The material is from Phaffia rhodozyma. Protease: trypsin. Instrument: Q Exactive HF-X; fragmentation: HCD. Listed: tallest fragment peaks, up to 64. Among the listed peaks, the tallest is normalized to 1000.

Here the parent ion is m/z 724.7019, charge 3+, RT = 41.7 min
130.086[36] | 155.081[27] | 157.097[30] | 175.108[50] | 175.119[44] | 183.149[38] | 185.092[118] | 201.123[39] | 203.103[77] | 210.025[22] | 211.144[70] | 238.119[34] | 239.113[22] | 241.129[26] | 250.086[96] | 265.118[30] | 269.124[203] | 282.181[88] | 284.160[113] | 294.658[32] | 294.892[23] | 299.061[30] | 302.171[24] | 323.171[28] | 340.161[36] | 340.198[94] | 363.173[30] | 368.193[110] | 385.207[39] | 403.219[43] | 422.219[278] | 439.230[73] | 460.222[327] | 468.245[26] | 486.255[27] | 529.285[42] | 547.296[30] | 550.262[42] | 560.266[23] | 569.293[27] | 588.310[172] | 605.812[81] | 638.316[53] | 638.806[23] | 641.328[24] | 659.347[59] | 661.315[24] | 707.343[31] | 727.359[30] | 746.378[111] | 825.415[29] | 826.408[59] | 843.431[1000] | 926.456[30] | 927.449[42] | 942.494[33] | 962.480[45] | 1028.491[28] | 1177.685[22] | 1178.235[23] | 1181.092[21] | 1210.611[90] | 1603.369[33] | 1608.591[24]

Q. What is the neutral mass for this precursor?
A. Neutral mass: 2171.084 Da; formula: (m/z − 1.00728) × 3.

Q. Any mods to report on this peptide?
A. None to report.

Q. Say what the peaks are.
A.
m/z 155.081: int. PG
m/z 175.108: a2+
m/z 175.119: y1+
m/z 185.092: b2-H2O+
m/z 201.123: int. TV
m/z 203.103: b2+
m/z 269.124: int. PGN
m/z 284.160: b3-H2O+
m/z 294.658: y5++
m/z 302.171: b3+
m/z 340.161: int. APGN
m/z 368.193: int. AQAP
m/z 385.207: b4-H2O+
m/z 403.219: b4+
m/z 422.219: y8++
m/z 486.255: b5-H2O+
m/z 588.310: y5+
m/z 605.812: y12++
m/z 641.328: y13++
m/z 659.347: y6+
m/z 746.378: y7+
m/z 825.415: y8-H2O+
m/z 826.408: y8-NH3+
m/z 843.431: y8+
m/z 927.449: y19-NH3++
m/z 942.494: y9+
m/z 962.480: b10+
m/z 1210.611: y12+

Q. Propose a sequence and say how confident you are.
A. TTVTTTSAQAPGNVPSAPQSTR
How sure: 0.99

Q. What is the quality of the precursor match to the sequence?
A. A theoretical m/z of 724.7012 puts the error at +0.9 ppm.